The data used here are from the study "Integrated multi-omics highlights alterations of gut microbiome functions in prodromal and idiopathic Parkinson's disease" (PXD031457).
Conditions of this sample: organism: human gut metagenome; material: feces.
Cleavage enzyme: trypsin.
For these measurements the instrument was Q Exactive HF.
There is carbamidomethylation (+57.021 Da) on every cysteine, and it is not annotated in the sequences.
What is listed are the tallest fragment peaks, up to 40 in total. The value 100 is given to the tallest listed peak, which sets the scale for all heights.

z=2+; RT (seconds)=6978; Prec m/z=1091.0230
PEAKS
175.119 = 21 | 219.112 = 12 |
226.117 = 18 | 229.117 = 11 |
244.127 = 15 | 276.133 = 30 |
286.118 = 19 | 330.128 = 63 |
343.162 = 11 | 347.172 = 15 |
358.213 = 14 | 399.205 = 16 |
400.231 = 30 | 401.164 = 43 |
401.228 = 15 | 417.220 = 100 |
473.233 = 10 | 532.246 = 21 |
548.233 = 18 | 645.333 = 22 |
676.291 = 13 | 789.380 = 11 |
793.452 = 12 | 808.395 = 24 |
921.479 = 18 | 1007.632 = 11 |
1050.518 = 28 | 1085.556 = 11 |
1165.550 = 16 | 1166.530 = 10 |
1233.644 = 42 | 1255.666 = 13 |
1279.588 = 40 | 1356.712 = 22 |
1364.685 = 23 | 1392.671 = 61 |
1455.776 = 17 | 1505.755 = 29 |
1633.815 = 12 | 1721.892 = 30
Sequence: DDVAFQIINDELYLDGNAR, probability 99%
PTMs: none
Elemental formula: C95H145N25O34
Monoisotopic mass: 2180.0386 Da
Mass error: -3.3 ppm
Backbone bonds with an ion: 14 of 18
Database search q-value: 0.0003
Neutral mass: 2180.031 Da
Residues whose order the peaks leave open: D1-V3, G16-A18
Ion assignments: 175.119 (y1); 417.220 (y4); 532.246 (y5); 645.333 (y6); 808.395 (y7); 921.479 (y8); 1050.518 (y9); 1165.550 (y10); 1279.588 (y11); 1392.671 (y12); 1505.755 (y13); 1633.815 (y14); 330.128 (b3); 401.164 (b4); 548.233 (b5); 676.291 (b6); 789.380 (b7); 219.112 (AF internal); 229.117 (LD internal); 276.133 (FQ internal); 343.162 (IND internal); 347.172 (AFQ internal)